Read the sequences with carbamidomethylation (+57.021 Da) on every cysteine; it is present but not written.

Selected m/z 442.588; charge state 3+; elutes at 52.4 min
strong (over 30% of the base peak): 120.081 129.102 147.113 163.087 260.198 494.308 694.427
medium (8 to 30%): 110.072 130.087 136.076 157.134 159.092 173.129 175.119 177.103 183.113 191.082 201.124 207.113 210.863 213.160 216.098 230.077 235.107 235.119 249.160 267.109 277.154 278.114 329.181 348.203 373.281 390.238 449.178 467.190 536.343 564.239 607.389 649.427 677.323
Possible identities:
  EHAEPLLYLIK [0.99]
Elemental formula: C63H100N14O17 | Monoisotopic mass: 1324.7391 Da | Intensity explained: 36% | Bonds covered: 8 of 10 | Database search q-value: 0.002 | From protein: Uncharacterized protein LOC116293405 (LOC116293405, A0A6P8HNS4) | Position in protein: 389-399 | Peptide ends: one end was not made by the enzyme
Peaks accounted for: y1 at 147.113 | y1-H2O at 129.102 | y2 at 260.198 | b4 at 467.190 | imm. Y at 136.076 | y5 at 649.427 | y4 at 536.343 | imm. H at 110.072 | b4-H2O at 449.178 | b6 at 677.323 | y1-NH3 at 130.087 | b2 at 267.109 | int. LLY at 390.238 | b5 at 564.239 | y3 at 373.281

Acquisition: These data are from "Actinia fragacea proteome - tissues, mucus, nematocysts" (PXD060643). organism=Actinia fragacea. The digestion used trypsin. The instrument was Q Exactive HF, and the fragmentation method was HCD.